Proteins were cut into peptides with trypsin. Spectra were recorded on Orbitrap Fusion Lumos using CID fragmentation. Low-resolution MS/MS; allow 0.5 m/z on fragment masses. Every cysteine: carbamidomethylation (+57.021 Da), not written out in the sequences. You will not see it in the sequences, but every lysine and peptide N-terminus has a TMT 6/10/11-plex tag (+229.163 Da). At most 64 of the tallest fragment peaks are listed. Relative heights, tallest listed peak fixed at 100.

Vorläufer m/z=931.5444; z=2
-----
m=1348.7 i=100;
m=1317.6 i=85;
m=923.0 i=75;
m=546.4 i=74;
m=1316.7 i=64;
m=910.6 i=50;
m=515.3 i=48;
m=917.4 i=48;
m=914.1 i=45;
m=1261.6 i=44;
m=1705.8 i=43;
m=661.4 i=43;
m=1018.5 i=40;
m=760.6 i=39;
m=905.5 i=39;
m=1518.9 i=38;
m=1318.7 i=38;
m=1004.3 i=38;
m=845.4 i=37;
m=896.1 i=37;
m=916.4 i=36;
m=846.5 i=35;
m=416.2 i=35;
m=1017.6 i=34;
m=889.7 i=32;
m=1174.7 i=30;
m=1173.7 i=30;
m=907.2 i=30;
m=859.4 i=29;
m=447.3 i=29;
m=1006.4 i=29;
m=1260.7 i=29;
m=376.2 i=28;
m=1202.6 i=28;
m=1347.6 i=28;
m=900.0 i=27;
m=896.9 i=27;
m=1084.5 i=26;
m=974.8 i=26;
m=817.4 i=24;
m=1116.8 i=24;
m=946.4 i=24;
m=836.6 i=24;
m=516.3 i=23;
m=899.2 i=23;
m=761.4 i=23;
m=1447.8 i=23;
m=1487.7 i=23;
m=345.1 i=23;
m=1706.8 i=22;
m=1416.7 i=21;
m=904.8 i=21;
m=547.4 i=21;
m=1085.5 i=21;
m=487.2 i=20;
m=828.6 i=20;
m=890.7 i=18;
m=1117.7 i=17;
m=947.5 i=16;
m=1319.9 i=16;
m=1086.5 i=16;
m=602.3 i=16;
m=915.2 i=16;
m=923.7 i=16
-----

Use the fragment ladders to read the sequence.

The precursor at m/z 931.5444, charge 2+, has a neutral mass of 1861.074 Da.

y ions read from the C-terminal end; the starting point is water plus a proton (19.018):
y1 376.2: +357.2 = K(+229.16)
y2 447.3: +71.1 = A
y3 546.4: +99.1 = V
y4 661.4: +115.0 = D
y5 760.6: +99.2 = V
y6 859.4: +98.8 = V
y7 946.4: +87.0 = S
y8 1017.6: +71.2 = A
y9 1116.8: +99.2 = V
y10 1173.7: +56.9 = G
y11 1260.7: +87.0 = S
y12 1347.6: +86.9 = S
The last y ion falls 514.5 short of MH+, which corresponds to a gap that could be E + R, or V + W, after taking off the terminal +229.16

Beginning at a proton (1.007), read the b ions from the N-terminus:
b1 345.1: +344.1 = D with the terminal +229.16
b2 416.2: +71.1 = A
b3 515.3: +99.1 = V
b4 602.3: +87.0 = S
b? 845.4: +243.1 = a gap that could be D + Q, or E + N, or G + W, or R + S
b? 916.4: +71.0 = A
b? 1316.7: +400.3 = a gap, left open
From the last b ion up to MH+ less water: 527.4 = a gap, left open

Match: DAVSSGVASVVDVAK, calculated mass 1861.056 Da.

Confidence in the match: near certain
Peak labels: b1+ = 345.1 | y1+ = 376.2 | b2+ = 416.2 | y2+ = 447.3 | a3+ = 487.2 | b3+ = 515.3 | y3+ = 546.4 | y3+ M+1 = 547.4 | b4+ = 602.3 | y4+ = 661.4 | y5+ = 760.6 | y5+ M+1 = 761.4 | b7+ = 845.4 | y6+ = 859.4 | b8+ = 916.4 | y7+ = 946.4 | y7+ M+1 = 947.5 | y8+ = 1017.6 | b10-H2O+ = 1084.5 | b10-H2O+ M+1 = 1085.5 | y9+ = 1116.8 | y9+ M+1 = 1117.7 | y10+ = 1173.7 | y11+ = 1260.7 | b12+ = 1316.7 | y12+ = 1347.6